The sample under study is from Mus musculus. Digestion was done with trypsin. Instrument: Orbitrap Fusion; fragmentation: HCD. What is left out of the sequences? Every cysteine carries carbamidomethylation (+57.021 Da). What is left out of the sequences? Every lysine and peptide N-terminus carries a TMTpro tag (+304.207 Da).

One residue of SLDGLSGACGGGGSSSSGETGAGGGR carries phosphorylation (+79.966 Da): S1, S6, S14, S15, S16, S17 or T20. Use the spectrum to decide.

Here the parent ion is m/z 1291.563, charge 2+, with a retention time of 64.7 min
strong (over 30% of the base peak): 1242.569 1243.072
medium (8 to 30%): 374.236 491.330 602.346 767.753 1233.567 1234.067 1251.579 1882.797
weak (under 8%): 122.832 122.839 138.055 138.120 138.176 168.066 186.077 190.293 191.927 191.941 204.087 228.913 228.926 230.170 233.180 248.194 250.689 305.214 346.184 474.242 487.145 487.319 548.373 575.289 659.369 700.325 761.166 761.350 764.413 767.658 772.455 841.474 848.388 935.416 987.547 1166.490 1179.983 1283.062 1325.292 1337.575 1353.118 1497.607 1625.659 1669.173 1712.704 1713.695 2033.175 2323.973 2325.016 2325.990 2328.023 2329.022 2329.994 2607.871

Result: site S1, S(ph)LDGLSGACGGGGSSSSGETGAGGGR. Putting the modification on S1 matches b3 at 700.325, y21 at 1712.704 and y23 at 1882.797; putting it on S6 does not. Modification at S1 explains y17 at 1337.575, y20 at 1625.659 and y23 at 1882.797; modification at S14 does not. Fits S1, not S15: y17 at 1337.575, y20 at 1625.659 and y23 at 1882.797.

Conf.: 99%
Labelled peaks:
mz,ion
346.184,y4
474.242,y6
575.289,y7
761.350,y9
848.388,y10
935.416,y11
1337.575,y17
1497.607,y18
1625.659,y20
1712.704,y21
1882.797,y23
700.325,b3
487.319,b2-H3PO4
602.346,b3-H3PO4
659.369,b4-H3PO4
772.455,b5-H3PO4
987.547,b8-H3PO4
1242.569,parent-H3PO4++
1283.062,parent-NH3++
305.214,intact tag
1243.072,parent-H3PO4++ M+1
1713.695,y21 M+1